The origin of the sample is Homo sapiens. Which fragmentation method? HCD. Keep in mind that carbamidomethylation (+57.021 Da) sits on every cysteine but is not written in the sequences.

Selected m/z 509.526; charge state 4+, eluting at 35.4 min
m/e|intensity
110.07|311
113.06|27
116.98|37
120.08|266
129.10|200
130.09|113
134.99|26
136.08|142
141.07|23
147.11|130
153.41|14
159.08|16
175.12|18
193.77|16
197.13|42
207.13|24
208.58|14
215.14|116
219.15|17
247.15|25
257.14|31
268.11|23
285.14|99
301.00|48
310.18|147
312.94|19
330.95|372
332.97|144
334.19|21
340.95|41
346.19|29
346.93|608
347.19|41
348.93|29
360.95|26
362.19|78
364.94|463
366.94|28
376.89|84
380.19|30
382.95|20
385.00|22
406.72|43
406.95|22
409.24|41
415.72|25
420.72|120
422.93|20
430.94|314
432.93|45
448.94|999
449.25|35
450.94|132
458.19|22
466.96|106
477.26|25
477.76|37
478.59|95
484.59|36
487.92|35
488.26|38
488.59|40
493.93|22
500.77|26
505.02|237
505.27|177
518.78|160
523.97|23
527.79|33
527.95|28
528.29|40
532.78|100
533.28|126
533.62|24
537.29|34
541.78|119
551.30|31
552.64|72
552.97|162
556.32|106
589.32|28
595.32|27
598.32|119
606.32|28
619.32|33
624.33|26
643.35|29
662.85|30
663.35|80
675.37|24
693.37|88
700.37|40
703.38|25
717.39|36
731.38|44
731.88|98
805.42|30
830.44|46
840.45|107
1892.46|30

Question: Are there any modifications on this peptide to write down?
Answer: No, there is none to report.

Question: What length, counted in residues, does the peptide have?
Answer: Number of residues: 16.

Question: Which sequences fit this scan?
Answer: ELHSRPQPHIFHFVYK - 0.99

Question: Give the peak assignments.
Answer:
| m/z | ion |
|---|---|
| 147.11 | y1 |
| 310.18 | y2 |
| 409.24 | y3 |
| 556.32 | y4 |
| 693.37 | y5 |
| 347.19 | y5 2+ |
| 840.45 | y6 |
| 420.72 | y6 2+ |
| 477.26 | y7 2+ |
| 552.64 | y13 3+ |
| 380.19 | b3 |
| 541.78 | b9 2+ |
| 598.32 | b10 2+ |
| 493.93 | b12 3+ |
| 129.10 | y1-H2O |
| 130.09 | y1-NH3 |
| 537.29 | y8-NH3 2+ |
| 362.19 | b3-H2O |
| 830.44 | b7-H2O |
| 415.72 | b7-H2O 2+ |
| 532.78 | b9-H2O 2+ |
| 589.32 | b10-H2O 2+ |
| 662.85 | b11-H2O 2+ |
| 663.35 | b11-NH3 2+ |
| 731.38 | b12-H2O 2+ |
| 731.88 | b12-NH3 2+ |
| 215.14 | a2 |
| 505.02 | prec-H2O 4+ |
| 505.27 | prec-NH3 4+ |
| 110.07 | imm(H) |
| 120.08 | imm(F) |
| 136.08 | imm(Y) |
| 533.28 | b9-H2O 2+ isotope |

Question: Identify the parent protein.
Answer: Ras and Rab interactor 2 (RIN2, Q8WYP3), residues 859 to 874.